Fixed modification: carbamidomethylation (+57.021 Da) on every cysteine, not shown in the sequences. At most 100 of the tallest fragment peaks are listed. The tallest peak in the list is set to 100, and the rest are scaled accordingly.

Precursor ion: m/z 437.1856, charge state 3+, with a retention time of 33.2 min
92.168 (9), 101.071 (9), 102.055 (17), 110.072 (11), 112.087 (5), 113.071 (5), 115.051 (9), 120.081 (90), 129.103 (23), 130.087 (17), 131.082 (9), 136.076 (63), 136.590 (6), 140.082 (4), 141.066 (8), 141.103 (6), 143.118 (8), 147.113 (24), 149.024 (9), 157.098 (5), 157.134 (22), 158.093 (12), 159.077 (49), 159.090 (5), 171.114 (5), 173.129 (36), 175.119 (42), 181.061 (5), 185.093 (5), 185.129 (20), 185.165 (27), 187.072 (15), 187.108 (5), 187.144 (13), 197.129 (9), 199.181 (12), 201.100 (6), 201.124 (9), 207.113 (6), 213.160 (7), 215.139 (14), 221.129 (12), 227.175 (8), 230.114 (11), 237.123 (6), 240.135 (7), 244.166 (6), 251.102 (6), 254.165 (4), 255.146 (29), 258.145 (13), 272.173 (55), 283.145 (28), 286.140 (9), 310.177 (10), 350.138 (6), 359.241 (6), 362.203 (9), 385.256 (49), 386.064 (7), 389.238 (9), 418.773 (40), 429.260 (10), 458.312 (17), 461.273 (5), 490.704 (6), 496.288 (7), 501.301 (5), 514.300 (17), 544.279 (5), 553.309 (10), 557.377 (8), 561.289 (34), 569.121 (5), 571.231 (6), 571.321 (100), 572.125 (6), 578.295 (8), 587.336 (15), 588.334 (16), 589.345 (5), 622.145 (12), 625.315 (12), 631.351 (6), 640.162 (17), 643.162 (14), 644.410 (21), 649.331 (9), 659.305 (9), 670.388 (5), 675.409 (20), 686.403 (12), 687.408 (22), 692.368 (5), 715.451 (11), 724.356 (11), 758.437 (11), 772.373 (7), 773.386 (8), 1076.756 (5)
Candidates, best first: {"GGSQGEAVGELPR with an iron(III) ion in place of three protons (+52.911 Da) (unlocalised)": "strong"}
Protein's organism: Mus musculus
Neutral mass: 1308.535 Da
What each peak is: 175.12: y1 +R, 272.17: y2 +P, 136.59: y2++, 385.26: y3 +L, 514.30: y4 +E, 571.32: y5 +G, 670.39: y6 +V, 490.70: y9++ +GE(+52.91)A, 115.05: b2 +GG, 569.12: b6, 640.16: b7 +A, 158.09: y1-NH3, 255.15: y2-NH3, 496.29: y4-H2O, 553.31: y5-H2O, 622.15: b7-H2O, 286.14: internal VGE, 101.07: Imm-Q, 102.06: Imm-E, 112.09: Imm-R-NH3

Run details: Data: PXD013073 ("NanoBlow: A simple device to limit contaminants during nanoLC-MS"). The sample comes from Mus musculus. Sample conditions: material: brain tryptic digest; dose: 100 ng peptide injected. For digestion, trypsin was used. Tandem mass spectra were obtained on Q Exactive by means of HCD fragmentation.